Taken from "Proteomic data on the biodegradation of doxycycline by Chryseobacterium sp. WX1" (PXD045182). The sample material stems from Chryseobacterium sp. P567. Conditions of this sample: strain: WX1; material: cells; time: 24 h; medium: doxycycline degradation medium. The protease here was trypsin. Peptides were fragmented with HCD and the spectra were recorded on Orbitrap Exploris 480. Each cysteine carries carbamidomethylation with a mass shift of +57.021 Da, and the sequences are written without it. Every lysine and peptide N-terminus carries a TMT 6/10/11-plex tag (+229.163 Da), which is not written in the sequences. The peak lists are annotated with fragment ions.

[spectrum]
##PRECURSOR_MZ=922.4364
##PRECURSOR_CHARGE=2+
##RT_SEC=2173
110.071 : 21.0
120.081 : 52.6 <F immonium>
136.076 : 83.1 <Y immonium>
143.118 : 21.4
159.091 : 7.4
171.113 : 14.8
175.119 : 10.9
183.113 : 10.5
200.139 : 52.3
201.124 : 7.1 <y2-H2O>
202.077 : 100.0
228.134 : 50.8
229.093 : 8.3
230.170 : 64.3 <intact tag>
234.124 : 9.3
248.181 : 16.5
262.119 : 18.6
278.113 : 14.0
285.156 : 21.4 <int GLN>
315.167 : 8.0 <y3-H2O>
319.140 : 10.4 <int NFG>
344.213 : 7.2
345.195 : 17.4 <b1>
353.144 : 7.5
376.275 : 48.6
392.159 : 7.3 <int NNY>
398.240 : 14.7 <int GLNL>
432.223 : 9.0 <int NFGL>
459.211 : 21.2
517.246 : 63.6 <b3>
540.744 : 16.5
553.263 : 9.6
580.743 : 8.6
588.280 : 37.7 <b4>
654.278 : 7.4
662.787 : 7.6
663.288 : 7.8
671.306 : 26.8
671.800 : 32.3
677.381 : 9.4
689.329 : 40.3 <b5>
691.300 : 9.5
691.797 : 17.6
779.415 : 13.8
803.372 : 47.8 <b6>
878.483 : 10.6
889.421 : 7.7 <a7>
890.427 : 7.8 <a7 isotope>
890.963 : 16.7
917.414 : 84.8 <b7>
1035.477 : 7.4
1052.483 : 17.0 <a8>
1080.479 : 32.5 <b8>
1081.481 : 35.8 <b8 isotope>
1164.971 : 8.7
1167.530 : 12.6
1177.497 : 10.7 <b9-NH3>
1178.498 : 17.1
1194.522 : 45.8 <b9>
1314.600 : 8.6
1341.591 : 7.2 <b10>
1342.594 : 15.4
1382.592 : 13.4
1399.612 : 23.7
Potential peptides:
1) DGDATNNYNFGLNLS - very strong
Calculated monoisotopic mass: 1842.8587 Da; Error: -0.3 ppm; Backbone bonds with an ion: 9 of 14; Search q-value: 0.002; Measured neutral mass: 1842.858 Da; Stretches of unproven order: G2-D3, G11-S15